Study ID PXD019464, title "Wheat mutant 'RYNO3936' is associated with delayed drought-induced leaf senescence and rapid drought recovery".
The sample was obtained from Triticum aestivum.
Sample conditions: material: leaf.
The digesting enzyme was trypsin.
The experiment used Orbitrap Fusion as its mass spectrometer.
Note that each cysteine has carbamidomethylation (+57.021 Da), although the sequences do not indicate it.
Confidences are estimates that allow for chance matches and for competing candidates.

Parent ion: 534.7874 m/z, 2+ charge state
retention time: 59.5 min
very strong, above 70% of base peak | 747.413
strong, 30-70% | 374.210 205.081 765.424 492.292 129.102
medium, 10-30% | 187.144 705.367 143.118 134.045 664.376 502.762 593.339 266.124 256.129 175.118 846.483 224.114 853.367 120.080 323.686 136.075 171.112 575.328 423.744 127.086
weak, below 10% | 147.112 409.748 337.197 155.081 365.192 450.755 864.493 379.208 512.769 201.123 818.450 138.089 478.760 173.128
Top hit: HQLITATVAD - high, 99%
Chemical formula: C46H77N13O16
Annotation: y1+ (134.045), y2+ (205.081), b2+ (266.124), b3+ (379.208), b4+ (492.292), b5+ (593.339), b6+ (664.376), b7+ (765.424), b8+ (864.493), b5-H2O+ (575.328), b6-H2O++ (323.686), b7-H2O+ (747.413), b7-H2O++ (374.210), b8-H2O+ (846.483), b8-H2O++ (423.744), int VA-CO (143.118), int VA (171.112), int TV-CO (173.128), int TV (201.123)